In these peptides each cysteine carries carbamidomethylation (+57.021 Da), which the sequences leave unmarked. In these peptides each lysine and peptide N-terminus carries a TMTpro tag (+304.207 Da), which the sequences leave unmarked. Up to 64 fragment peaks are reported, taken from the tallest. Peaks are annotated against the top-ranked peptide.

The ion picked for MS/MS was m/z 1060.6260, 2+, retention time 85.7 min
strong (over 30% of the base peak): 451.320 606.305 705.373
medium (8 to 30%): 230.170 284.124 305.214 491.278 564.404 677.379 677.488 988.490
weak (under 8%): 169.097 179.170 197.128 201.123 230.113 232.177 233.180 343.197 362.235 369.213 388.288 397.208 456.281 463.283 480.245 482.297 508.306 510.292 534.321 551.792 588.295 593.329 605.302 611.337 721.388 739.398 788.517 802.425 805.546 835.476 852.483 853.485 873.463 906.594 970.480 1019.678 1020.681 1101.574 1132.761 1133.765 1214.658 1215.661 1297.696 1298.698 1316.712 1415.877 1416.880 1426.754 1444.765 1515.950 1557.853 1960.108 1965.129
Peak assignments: y1 = 451.320, y2 = 564.404, y3 = 677.488, y4 = 805.546, y5 = 906.594, y6 = 1019.678, y7 = 1132.761, y10 = 1415.877, b1 = 362.235, b2 = 491.278, b3 = 606.305, b4 = 705.373, b5 = 802.425, b6 = 873.463, b7 = 988.490, b8 = 1101.574, b9 = 1214.658, y4-NH3 = 788.517, b3-H2O = 588.295, b7-H2O = 970.480, b10-H2O = 1297.696, a2 = 463.283, a4 = 677.379, PA internal = 169.097, VP internal = 197.128, TQ internal = 230.113, PAD internal = 284.124, LTQ internal = 343.197, PADI internal = 397.208, ILTQ internal = 456.281, PADIL internal = 510.292, PADILT internal = 611.337, intact tag = 305.214, y6 iso1 = 1020.681, y7 iso1 = 1133.765, b9 iso1 = 1215.661, b10-H2O iso1 = 1298.698
ID: GEDVPADILTQILK (99%)
Mods: only the fixed ones | Error: -0.5 ppm | Intensity explained: 84% | Measured neutral mass: 2119.237 Da | Order not shown by the fragments: none

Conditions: The sample comes from Rattus norvegicus. Digestion was done with trypsin. These are HCD spectra acquired on Orbitrap Fusion.